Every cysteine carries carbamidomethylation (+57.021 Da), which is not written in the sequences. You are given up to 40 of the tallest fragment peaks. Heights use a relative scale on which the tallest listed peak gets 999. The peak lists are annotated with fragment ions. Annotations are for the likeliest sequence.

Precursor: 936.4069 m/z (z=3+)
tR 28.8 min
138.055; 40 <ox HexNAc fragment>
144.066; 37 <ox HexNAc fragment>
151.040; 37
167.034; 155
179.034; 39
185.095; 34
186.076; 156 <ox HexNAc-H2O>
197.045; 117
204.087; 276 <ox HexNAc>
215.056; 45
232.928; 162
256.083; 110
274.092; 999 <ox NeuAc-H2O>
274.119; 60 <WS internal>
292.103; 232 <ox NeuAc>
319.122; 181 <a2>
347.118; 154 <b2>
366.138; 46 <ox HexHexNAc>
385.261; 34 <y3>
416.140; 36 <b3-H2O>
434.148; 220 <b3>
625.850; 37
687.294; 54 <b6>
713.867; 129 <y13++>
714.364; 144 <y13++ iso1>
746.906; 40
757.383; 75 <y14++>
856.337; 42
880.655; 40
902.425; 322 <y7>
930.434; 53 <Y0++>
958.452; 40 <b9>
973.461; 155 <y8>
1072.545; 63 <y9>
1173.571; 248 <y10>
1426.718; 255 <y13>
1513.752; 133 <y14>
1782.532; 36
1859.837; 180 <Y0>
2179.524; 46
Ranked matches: {"CWSPGVTVAPEMCPIR and O-linked sugar of composition HexNAc1Hex1NeuAc2 (+947.323 Da), position not fixed by the fragments": "good, 90%"}
Measured neutral mass: 2806.199 Da

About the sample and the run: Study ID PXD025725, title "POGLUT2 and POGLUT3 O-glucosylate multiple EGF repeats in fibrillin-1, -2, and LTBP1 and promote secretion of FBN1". Source species: Homo sapiens. Purified proteins reduced (TCEP/urea), alkylated with iodoacetamide, trypsin digested, ZipTip C18 desalted; nano-LC on EasySpray PepMap C18, 30 min gradient, Q Exactive positive mode, top-10 HCD DDA. Experimental condition: strain: HEK293T; material: recombinant protein purified from conditioned medium; genotype: POGLUT2 and POGLUT3 double knockout; protein: FBN1 N-terminal fragment. Proteolysis was carried out with trypsin. Instrument: Q Exactive, HCD.